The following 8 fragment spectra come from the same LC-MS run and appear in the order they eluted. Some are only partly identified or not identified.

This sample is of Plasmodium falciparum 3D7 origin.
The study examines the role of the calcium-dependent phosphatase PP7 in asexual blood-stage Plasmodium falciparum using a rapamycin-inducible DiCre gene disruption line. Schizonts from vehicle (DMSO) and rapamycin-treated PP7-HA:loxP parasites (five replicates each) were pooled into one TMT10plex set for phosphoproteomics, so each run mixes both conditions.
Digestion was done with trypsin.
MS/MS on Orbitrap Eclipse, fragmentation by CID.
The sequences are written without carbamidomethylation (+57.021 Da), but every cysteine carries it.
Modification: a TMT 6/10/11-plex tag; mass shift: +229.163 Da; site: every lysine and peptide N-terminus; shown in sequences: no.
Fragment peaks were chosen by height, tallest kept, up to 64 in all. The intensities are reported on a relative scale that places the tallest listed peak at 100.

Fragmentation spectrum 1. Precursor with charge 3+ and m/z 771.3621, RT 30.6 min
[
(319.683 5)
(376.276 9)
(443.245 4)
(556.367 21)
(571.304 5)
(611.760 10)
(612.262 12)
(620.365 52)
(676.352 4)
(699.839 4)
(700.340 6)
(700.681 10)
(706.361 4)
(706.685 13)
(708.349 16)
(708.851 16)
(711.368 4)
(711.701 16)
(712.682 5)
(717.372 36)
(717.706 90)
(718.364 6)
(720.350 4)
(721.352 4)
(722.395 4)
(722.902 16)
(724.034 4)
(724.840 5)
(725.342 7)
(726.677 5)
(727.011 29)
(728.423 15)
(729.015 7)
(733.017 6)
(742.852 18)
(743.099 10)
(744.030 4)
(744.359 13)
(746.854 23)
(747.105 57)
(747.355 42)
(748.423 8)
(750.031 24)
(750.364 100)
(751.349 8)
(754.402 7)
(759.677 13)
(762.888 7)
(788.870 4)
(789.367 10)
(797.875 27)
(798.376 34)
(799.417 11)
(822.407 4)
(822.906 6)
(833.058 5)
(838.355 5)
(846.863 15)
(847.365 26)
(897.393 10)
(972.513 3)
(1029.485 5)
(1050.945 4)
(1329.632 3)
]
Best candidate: TGGGS[+79.9663]LDNNNTSHQPM[+15.9949]K
Confidence: highly likely, 85%
Other candidates: T[+79.9663]GGGSLDNNNTSHQPM[+15.9949]K, less likely, 5%
Source protein: Chromodomain-helicase-DNA-binding protein 1 homolog, putative (PF3D7_1023900, Q8IJG6)
Location: 310-326
Species: Plasmodium falciparum
Order not fixed by the main ion series: T1-S5, L6-D7, N8-T11, P15-M16
Fragment ions under the best match:
[
(319.683 5) unknown
(376.276 9) y1
(443.245 4) y5++
(556.367 21) y3-CH4SO
(571.304 5) b5-H3PO4
(611.760 10) unknown
(612.262 12) unknown
(620.365 52) y3
(676.352 4) y10-CH4SO++
(699.839 4) y10-NH3++
(700.340 6) y10-NH3++ M+1
(700.681 10) unknown
(706.361 4) unknown
(706.685 13) unknown
(708.349 16) y10++
(708.851 16) y10++ M+1
(711.368 4) unknown
(711.701 16) unknown
(712.682 5) unknown
(717.372 36) unknown
(717.706 90) unknown
(718.364 6) unknown
(720.350 4) unknown
(721.352 4) unknown
(722.395 4) unknown
(722.902 16) unknown
(724.034 4) unknown
(724.840 5) unknown
(725.342 7) unknown
(726.677 5) unknown
(727.011 29) unknown
(728.423 15) unknown
(729.015 7) unknown
(733.017 6) unknown
(742.852 18) unknown
(743.099 10) unknown
(744.030 4) unknown
(744.359 13) unknown
(746.854 23) unknown
(747.105 57) unknown
(747.355 42) unknown
(748.423 8) y4
(750.031 24) precursor-CH4SO+++
(750.364 100) unknown
(751.349 8) unknown
(754.402 7) unknown
(759.677 13) unknown
(762.888 7) unknown
(788.870 4) unknown
(789.367 10) unknown
(797.875 27) b14-H3PO4++
(798.376 34) b14-H3PO4++ M+1
(799.417 11) b7-H3PO4
(822.407 4) y12++
(822.906 6) y12++ M+1
(833.058 5) unknown
(838.355 5) b14-NH3++
(846.863 15) b14++
(847.365 26) b14++ M+1
(897.393 10) b7
(972.513 3) y6
(1029.485 5) unknown
(1050.945 4) unknown
(1329.632 3) b12-H3PO4
]

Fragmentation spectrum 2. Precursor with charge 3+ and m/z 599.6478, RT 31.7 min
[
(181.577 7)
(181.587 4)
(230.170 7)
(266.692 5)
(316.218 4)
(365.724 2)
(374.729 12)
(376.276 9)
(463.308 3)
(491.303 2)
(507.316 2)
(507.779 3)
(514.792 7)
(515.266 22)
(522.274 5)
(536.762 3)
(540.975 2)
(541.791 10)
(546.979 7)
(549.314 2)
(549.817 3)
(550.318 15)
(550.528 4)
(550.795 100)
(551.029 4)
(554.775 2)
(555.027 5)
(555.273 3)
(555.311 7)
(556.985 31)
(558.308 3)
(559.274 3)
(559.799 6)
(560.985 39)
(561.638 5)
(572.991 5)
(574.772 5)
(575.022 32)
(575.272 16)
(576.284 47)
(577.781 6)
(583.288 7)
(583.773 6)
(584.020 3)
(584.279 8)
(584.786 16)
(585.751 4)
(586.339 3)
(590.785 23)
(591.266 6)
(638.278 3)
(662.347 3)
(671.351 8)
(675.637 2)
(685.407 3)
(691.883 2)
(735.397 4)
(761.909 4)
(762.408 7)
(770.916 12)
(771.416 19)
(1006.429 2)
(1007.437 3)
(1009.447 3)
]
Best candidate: SISS[+79.9663]VHESERK
Confidence: about even, 55%
Other candidates: SIS[+79.9663]SVHESERK, less likely, 25%; SISSVHES[+79.9663]ERK, less likely, 10%
Source protein: Uncharacterized protein (PF3D7_0714200, Q8IBV5)
Location: 229-239
Species: Plasmodium falciparum
Fragment ions under the best match:
[
(181.577 7) unknown
(181.587 4) unknown
(230.170 7) cleaved tag
(266.692 5) y2++
(316.218 4) unknown
(365.724 2) y4-H2O++
(374.729 12) y4++
(376.276 9) y1
(463.308 3) unknown
(491.303 2) unknown
(507.316 2) unknown
(507.779 3) y6++
(514.792 7) unknown
(515.266 22) unknown
(522.274 5) unknown
(536.762 3) unknown
(540.975 2) unknown
(541.791 10) unknown
(546.979 7) unknown
(549.314 2) unknown
(549.817 3) unknown
(550.318 15) unknown
(550.528 4) unknown
(550.795 100) unknown
(551.029 4) unknown
(554.775 2) unknown
(555.027 5) unknown
(555.273 3) unknown
(555.311 7) unknown
(556.985 31) unknown
(558.308 3) unknown
(559.274 3) unknown
(559.799 6) unknown
(560.985 39) unknown
(561.638 5) unknown
(572.991 5) unknown
(574.772 5) unknown
(575.022 32) unknown
(575.272 16) unknown
(576.284 47) unknown
(577.781 6) unknown
(583.288 7) unknown
(583.773 6) unknown
(584.020 3) unknown
(584.279 8) unknown
(584.786 16) unknown
(585.751 4) unknown
(586.339 3) b4-H3PO4
(590.785 23) unknown
(591.266 6) unknown
(638.278 3) unknown
(662.347 3) b10-H3PO4++
(671.351 8) unknown
(675.637 2) unknown
(685.407 3) b5-H3PO4
(691.883 2) y10-H3PO4++
(735.397 4) unknown
(761.909 4) unknown
(762.408 7) unknown
(770.916 12) unknown
(771.416 19) unknown
(1006.429 2) unknown
(1007.437 3) unknown
(1009.447 3) unknown
]

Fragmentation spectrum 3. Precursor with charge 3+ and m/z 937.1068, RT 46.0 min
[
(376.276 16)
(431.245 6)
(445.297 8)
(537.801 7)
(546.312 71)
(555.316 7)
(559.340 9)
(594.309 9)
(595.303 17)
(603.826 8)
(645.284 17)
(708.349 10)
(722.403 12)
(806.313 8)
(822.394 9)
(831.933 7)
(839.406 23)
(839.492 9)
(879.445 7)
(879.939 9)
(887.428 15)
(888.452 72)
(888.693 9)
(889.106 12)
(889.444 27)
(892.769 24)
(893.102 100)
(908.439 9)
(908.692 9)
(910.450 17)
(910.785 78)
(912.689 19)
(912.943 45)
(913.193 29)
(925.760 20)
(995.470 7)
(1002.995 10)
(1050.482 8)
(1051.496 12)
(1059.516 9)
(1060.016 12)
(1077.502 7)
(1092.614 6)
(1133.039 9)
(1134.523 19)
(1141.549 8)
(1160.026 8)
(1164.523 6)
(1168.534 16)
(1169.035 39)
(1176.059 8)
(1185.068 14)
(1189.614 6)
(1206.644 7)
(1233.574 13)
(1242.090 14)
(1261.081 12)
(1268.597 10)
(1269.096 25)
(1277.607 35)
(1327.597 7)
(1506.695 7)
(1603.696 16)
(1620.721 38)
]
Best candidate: NSYNNNNNNNIDVNRYNS[+79.9663]K
Confidence: almost certain, 99%
Source protein: Protein CINCH (PF3D7_0407800, Q9U0K8)
Location: 591-609
Species: Plasmodium falciparum
Order not fixed by the main ion series: N1-S2, N9-D12, V13-R15, Y16-S18
Fragment ions:
[
(376.276 16) y1
(431.245 6) b2
(445.297 8) y2-H3PO4
(537.801 7) unknown
(546.312 71) y7-H3PO4++
(555.316 7) unknown
(559.340 9) y3-H3PO4
(594.309 9) b3
(595.303 17) y7++
(603.826 8) y8-H3PO4++
(645.284 17) unknown
(708.349 10) b4
(722.403 12) y4-H3PO4
(806.313 8) unknown
(822.394 9) b5
(831.933 7) unknown
(839.406 23) unknown
(839.492 9) unknown
(879.445 7) unknown
(879.939 9) unknown
(887.428 15) unknown
(888.452 72) y13-H3PO4++
(888.693 9) unknown
(889.106 12) unknown
(889.444 27) unknown
(892.769 24) unknown
(893.102 100) unknown
(908.439 9) unknown
(908.692 9) unknown
(910.450 17) unknown
(910.785 78) unknown
(912.689 19) unknown
(912.943 45) unknown
(913.193 29) unknown
(925.760 20) unknown
(995.470 7) b15++
(1002.995 10) unknown
(1050.482 8) b7
(1051.496 12) unknown
(1059.516 9) y16-H3PO4++
(1060.016 12) y16-H3PO4++ M+1
(1077.502 7) unknown
(1092.614 6) unknown
(1133.039 9) unknown
(1134.523 19) unknown
(1141.549 8) unknown
(1160.026 8) unknown
(1164.523 6) b8
(1168.534 16) b18-H3PO4++
(1169.035 39) b18-H3PO4++ M+1
(1176.059 8) unknown
(1185.068 14) unknown
(1189.614 6) unknown
(1206.644 7) y8-H3PO4
(1233.574 13) unknown
(1242.090 14) unknown
(1261.081 12) unknown
(1268.597 10) unknown
(1269.096 25) unknown
(1277.607 35) unknown
(1327.597 7) unknown
(1506.695 7) unknown
(1603.696 16) b12-NH3
(1620.721 38) b12
]

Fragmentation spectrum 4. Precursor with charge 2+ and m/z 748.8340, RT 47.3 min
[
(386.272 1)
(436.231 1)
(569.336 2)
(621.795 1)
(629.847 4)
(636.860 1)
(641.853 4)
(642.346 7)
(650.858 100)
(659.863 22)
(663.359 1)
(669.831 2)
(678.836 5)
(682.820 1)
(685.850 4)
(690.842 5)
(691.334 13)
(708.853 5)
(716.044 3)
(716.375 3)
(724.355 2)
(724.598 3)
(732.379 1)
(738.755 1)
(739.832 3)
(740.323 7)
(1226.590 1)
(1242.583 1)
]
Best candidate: RNS[+79.9663]S[+79.9663]NIFNR
Confidence: highly likely, 90%
Source protein: Uncharacterized protein (PF3D7_1457900, Q8IKQ1)
Location: 1774-1782
Species: Plasmodium falciparum
Order not fixed by the main ion series: N2-S4, N5-I6, F7-R9
Fragment ions:
[
(386.272 1) b1
(436.231 1) y3
(569.336 2) b3-H3PO4
(621.795 1) unknown
(629.847 4) unknown
(636.860 1) unknown
(641.853 4) unknown
(642.346 7) unknown
(650.858 100) unknown
(659.863 22) unknown
(663.359 1) y5
(669.831 2) unknown
(678.836 5) unknown
(682.820 1) unknown
(685.850 4) unknown
(690.842 5) unknown
(691.334 13) unknown
(708.853 5) unknown
(716.044 3) unknown
(716.375 3) unknown
(724.355 2) unknown
(724.598 3) unknown
(732.379 1) y6-H3PO4
(738.755 1) unknown
(739.832 3) precursor-H2O++
(740.323 7) precursor-NH3++
(1226.590 1) unknown
(1242.583 1) unknown
]

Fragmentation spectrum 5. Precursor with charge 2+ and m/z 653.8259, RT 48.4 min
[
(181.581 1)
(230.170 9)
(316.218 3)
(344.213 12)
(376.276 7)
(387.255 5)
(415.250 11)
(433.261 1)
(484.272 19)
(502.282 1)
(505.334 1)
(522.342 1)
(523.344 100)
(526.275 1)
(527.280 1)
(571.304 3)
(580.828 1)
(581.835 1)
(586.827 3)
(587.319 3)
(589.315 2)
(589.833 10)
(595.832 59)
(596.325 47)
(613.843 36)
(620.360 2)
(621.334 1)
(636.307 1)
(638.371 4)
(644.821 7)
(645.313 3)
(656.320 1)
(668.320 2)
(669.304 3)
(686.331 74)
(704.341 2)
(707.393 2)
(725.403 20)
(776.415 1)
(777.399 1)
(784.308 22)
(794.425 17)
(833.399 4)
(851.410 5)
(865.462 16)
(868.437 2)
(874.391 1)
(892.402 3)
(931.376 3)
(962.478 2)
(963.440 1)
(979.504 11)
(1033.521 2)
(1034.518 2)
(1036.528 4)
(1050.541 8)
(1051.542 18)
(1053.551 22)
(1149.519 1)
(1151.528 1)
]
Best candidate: NAS[+79.9663]SDFK
Confidence: highly likely, 85%
Other candidates: NASS[+79.9663]DFK, less likely, 15%
Source protein: Serine/arginine-rich splicing factor 4 (PF3D7_1022400, Q8IJI0)
Location: 366-372
Species: Plasmodium falciparum
Order not fixed by the main ion series: none
Fragment ions under the best match:
[
(181.581 1) unknown
(230.170 9) cleaved tag
(316.218 3) a1
(344.213 12) b1
(376.276 7) y1
(387.255 5) a2
(415.250 11) b2
(433.261 1) unknown
(484.272 19) b3-H3PO4
(502.282 1) unknown
(505.334 1) y2-H2O
(522.342 1) unknown
(523.344 100) y2
(526.275 1) unknown
(527.280 1) unknown
(571.304 3) b4-H3PO4
(580.828 1) unknown
(581.835 1) unknown
(586.827 3) unknown
(587.319 3) unknown
(589.315 2) unknown
(589.833 10) unknown
(595.832 59) unknown
(596.325 47) unknown
(613.843 36) unknown
(620.360 2) y3-H2O
(621.334 1) unknown
(636.307 1) unknown
(638.371 4) y3
(644.821 7) precursor-H2O++
(645.313 3) precursor-NH3++
(656.320 1) unknown
(668.320 2) unknown
(669.304 3) unknown
(686.331 74) b5-H3PO4
(704.341 2) unknown
(707.393 2) y4-H2O
(725.403 20) y4
(776.415 1) unknown
(777.399 1) unknown
(784.308 22) b5
(794.425 17) y5-H3PO4
(833.399 4) b6-H3PO4
(851.410 5) unknown
(865.462 16) y6-H3PO4
(868.437 2) unknown
(874.391 1) y5-H2O
(892.402 3) y5
(931.376 3) b6
(962.478 2) unknown
(963.440 1) y6
(979.504 11) unknown
(1033.521 2) unknown
(1034.518 2) unknown
(1036.528 4) unknown
(1050.541 8) unknown
(1051.542 18) unknown
(1053.551 22) unknown
(1149.519 1) unknown
(1151.528 1) unknown
]

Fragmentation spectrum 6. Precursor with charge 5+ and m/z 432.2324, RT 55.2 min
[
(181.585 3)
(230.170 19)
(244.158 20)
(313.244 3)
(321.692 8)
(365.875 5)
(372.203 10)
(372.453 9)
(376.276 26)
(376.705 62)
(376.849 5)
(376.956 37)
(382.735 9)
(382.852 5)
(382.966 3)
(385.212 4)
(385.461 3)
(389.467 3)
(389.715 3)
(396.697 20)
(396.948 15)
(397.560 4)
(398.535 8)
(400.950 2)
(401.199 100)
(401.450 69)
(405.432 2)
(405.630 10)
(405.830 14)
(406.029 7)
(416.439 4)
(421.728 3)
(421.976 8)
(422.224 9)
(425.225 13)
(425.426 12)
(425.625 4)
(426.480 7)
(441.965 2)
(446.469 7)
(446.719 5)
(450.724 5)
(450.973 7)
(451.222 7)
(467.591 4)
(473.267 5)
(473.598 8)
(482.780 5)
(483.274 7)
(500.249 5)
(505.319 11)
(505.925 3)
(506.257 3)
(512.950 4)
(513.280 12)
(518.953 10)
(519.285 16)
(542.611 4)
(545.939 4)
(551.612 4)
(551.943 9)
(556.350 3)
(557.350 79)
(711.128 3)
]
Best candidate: LVNHRDRS[+79.9663]LDHEK
Confidence: highly likely, 90%
Source protein: peptidylprolyl isomerase (PF3D7_0812500, Q8IAW1)
Location: 844-856
Species: Plasmodium falciparum
Order not fixed by the main ion series: L1-D6, R7-D10
Fragment ions:
[
(181.585 3) unknown
(230.170 19) cleaved tag
(244.158 20) y2-H2O++
(313.244 3) unknown
(321.692 8) y3++
(365.875 5) unknown
(372.203 10) unknown
(372.453 9) unknown
(376.276 26) y1
(376.705 62) unknown
(376.849 5) unknown
(376.956 37) unknown
(382.735 9) unknown
(382.852 5) unknown
(382.966 3) unknown
(385.212 4) unknown
(385.461 3) unknown
(389.467 3) unknown
(389.715 3) unknown
(396.697 20) unknown
(396.948 15) unknown
(397.560 4) unknown
(398.535 8) y7+++
(400.950 2) unknown
(401.199 100) unknown
(401.450 69) unknown
(405.432 2) unknown
(405.630 10) unknown
(405.830 14) unknown
(406.029 7) unknown
(416.439 4) unknown
(421.728 3) unknown
(421.976 8) unknown
(422.224 9) unknown
(425.225 13) unknown
(425.426 12) unknown
(425.625 4) unknown
(426.480 7) unknown
(441.965 2) unknown
(446.469 7) unknown
(446.719 5) unknown
(450.724 5) unknown
(450.973 7) unknown
(451.222 7) unknown
(467.591 4) unknown
(473.267 5) unknown
(473.598 8) unknown
(482.780 5) b6++
(483.274 7) unknown
(500.249 5) unknown
(505.319 11) y2
(505.925 3) b10+++
(506.257 3) b10+++ M+1
(512.950 4) unknown
(513.280 12) unknown
(518.953 10) unknown
(519.285 16) unknown
(542.611 4) unknown
(545.939 4) unknown
(551.612 4) b11+++
(551.943 9) unknown
(556.350 3) unknown
(557.350 79) unknown
(711.128 3) unknown
]

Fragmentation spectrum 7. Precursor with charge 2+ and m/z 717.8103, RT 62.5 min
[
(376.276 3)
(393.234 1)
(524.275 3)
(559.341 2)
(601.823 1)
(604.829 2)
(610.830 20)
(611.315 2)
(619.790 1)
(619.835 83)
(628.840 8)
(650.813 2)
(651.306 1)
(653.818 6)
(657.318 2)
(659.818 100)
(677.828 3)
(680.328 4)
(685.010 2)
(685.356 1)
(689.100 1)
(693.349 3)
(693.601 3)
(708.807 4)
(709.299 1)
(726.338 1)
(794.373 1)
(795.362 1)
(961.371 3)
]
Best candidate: YMSS[+79.9663]NS[+79.9663]K
Confidence: highly likely, 85%
Source protein: Erythrocyte membrane-associated antigen (PF3D7_0703500, Q8IC35)
Location: 1010-1016
Species: Plasmodium falciparum
Order not fixed by the main ion series: S3-S4, N5-S6
Fragment ions:
[
(376.276 3) y1
(393.234 1) b1
(524.275 3) b2
(559.341 2) y3-H3PO4
(601.823 1) unknown
(604.829 2) unknown
(610.830 20) unknown
(611.315 2) unknown
(619.790 1) unknown
(619.835 83) unknown
(628.840 8) unknown
(650.813 2) unknown
(651.306 1) unknown
(653.818 6) unknown
(657.318 2) y3
(659.818 100) unknown
(677.828 3) unknown
(680.328 4) b4-H3PO4
(685.010 2) unknown
(685.356 1) unknown
(689.100 1) unknown
(693.349 3) unknown
(693.601 3) unknown
(708.807 4) precursor-H2O++
(709.299 1) precursor-NH3++
(726.338 1) y4-H3PO4
(794.373 1) b5-H3PO4
(795.362 1) unknown
(961.371 3) b6-H3PO4
]

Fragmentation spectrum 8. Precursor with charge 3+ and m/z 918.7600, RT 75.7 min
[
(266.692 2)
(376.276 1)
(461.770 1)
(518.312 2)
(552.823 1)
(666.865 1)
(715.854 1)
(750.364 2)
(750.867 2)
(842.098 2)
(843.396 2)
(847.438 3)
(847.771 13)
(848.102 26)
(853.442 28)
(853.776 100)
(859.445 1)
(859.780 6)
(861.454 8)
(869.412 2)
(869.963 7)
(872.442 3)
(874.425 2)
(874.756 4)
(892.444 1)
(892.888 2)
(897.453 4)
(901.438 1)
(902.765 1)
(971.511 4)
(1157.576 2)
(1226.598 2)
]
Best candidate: SNNNNVVGES[+79.9663]NNS[+79.9663]LFQDRK
Confidence: highly likely, 90%
Source protein: Multidrug resistance-associated protein 2 (PF3D7_1229100, Q8I5C7)
Location: 725-743
Species: Plasmodium falciparum
Order not fixed by the main ion series: S1-V6, G8-E9, N11-S13, F15-D17
Fragment ions:
[
(266.692 2) y2++
(376.276 1) y1
(461.770 1) y5++
(518.312 2) y6++
(552.823 1) y7-H3PO4++
(666.865 1) y9-H3PO4++
(715.854 1) y9++
(750.364 2) y10-H3PO4++
(750.867 2) y10-H3PO4++ M+1
(842.098 2) unknown
(843.396 2) y12-H3PO4++
(847.438 3) unknown
(847.771 13) unknown
(848.102 26) unknown
(853.442 28) unknown
(853.776 100) unknown
(859.445 1) unknown
(859.780 6) unknown
(861.454 8) unknown
(869.412 2) unknown
(869.963 7) unknown
(872.442 3) b6
(874.425 2) unknown
(874.756 4) unknown
(892.444 1) unknown
(892.888 2) unknown
(897.453 4) unknown
(901.438 1) unknown
(902.765 1) unknown
(971.511 4) b7
(1157.576 2) b9
(1226.598 2) b10-H3PO4
]